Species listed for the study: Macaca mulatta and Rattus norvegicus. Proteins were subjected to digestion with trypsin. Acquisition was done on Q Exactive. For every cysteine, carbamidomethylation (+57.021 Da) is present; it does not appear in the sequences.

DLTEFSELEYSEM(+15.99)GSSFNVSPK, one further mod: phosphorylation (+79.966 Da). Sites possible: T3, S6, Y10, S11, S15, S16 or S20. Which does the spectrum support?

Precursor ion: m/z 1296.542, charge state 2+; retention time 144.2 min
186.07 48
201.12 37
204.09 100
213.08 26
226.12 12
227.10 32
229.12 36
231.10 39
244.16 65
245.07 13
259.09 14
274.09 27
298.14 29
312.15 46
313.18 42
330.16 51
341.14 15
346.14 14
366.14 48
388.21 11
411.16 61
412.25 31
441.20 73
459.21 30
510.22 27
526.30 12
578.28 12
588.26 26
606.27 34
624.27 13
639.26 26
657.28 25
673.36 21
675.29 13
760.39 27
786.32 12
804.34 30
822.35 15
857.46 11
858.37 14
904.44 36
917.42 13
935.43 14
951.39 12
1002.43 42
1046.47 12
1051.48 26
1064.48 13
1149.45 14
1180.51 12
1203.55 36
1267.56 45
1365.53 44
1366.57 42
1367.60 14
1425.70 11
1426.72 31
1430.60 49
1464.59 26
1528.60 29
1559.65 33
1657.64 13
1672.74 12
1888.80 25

Supporting ion data: y3 at 411.16 and y5 at 624.27. Fit: S20, not S16. The site that agrees with y3 at 411.16, y5 at 624.27 and y7 at 858.37 is S20 and not S15. Fits S20, not S11: y3 at 411.16, y7 at 858.37 and y9 at 1002.43. Position of the modification: S20. Written out: DLTEFSELEYSEM(+15.99)GSSFNVS(+79.97)PK.

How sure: near certain, 99%
Explained peaks:
mz,ion
244.16,y2
411.16,y3
624.27,y5
858.37,y7
1002.43,y9
1149.45,y10
1365.53,y12
1528.60,y13
1657.64,y14
229.12,b2
330.16,b3
459.21,b4
606.27,b5
822.35,b7
935.43,b8
1064.48,b9
313.18,y3-H3PO4
412.25,y4-H3PO4
526.30,y5-H3PO4
673.36,y6-H3PO4
760.39,y7-H3PO4
904.44,y9-H3PO4
1051.48,y10-H3PO4
1180.51,y11-H3PO4
1267.56,y12-H3PO4
1430.60,y13-H3PO4
1559.65,y14-H3PO4
1672.74,y15-H3PO4
1888.80,y17-H3PO4
312.15,b3-H2O
441.20,b4-H2O
588.26,b5-H2O
675.29,b6-H2O
804.34,b7-H2O
917.42,b8-H2O
1046.47,b9-H2O
201.12,a2
578.28,a5
213.08,internal-TE-H2O
231.10,internal-TE